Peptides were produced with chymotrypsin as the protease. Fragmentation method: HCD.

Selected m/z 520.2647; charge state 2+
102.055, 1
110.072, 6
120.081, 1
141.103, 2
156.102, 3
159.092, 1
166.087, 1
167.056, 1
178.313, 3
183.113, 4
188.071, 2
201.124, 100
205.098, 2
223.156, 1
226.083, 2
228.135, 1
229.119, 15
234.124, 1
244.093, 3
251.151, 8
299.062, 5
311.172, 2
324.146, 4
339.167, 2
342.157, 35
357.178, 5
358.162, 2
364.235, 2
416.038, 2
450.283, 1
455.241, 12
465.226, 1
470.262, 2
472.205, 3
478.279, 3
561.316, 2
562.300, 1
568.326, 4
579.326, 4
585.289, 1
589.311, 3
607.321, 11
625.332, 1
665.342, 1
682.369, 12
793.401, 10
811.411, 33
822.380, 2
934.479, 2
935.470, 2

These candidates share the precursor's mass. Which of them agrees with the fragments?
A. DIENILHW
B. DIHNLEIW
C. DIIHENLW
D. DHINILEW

Option A.

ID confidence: almost certain
Peak annotations: a2 201.124, y2 342.157, y6 811.411, b2 229.119, y5 682.369, y3 455.241, y6-H2O 793.401, internal LH 251.151, imm H 110.072, internal IEN 357.178, y4 568.326, y2-H2O 324.146, internal NILH 478.279, internal EN 244.093, b4 472.205, b3 358.162, internal IENI 470.262, internal IEN-H2O 339.167, y1 205.098, internal EN-H2O 226.083, internal ILH 364.235, internal LH-CO 223.156, imm E 102.055, b5 585.289, imm W 159.092, internal NI 228.135, y5-NH3 665.342